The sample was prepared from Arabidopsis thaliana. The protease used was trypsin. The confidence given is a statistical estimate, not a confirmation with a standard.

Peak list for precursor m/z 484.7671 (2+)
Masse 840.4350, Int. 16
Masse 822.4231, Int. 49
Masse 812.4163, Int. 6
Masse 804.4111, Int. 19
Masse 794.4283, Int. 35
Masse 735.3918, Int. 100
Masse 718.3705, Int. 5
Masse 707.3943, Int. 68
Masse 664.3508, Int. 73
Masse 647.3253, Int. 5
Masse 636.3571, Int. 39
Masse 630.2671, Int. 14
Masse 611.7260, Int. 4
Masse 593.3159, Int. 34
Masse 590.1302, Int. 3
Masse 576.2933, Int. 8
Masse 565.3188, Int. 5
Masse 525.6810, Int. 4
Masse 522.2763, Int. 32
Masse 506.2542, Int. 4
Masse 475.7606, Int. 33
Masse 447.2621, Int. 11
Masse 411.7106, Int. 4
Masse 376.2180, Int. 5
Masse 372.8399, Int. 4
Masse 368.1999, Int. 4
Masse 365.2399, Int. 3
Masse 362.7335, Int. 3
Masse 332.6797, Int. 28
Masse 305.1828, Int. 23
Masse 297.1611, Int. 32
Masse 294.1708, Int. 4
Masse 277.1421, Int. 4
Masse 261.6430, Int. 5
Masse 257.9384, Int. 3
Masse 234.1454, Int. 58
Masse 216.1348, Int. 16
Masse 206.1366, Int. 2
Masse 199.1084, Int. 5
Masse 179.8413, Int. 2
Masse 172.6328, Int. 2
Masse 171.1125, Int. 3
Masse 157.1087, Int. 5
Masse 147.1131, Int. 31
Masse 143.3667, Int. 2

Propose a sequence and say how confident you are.
- RHVEAAASK (0.99)

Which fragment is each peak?
y1 at 147.11, y2-H2O at 216.13, y2 at 234.15, b4²⁺ at 261.64, b2-NH3 at 277.14, b2 at 294.17, b5²⁺ at 297.16, y3 at 305.18, b6²⁺ at 332.68, a3 at 365.24, b7²⁺ at 368.20, y4 at 376.22, b8²⁺ at 411.71, y5 at 447.26, p-H2O²⁺ at 475.76, b4 at 522.28, a5 at 565.32, y6 at 576.29, b5 at 593.32, a6 at 636.36, b6-NH3 at 647.33, b6 at 664.35, a7 at 707.39, b7-NH3 at 718.37, b7 at 735.39, y8-H2O at 794.43, b8-H2O at 804.41, y8 at 812.42, b8 at 822.42

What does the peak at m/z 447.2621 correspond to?
m/z 447.2621 is y5: the last 5 residues (AAASK), charge 1+.

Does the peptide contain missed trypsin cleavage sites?
Missed cleavage count: 1; located after R1.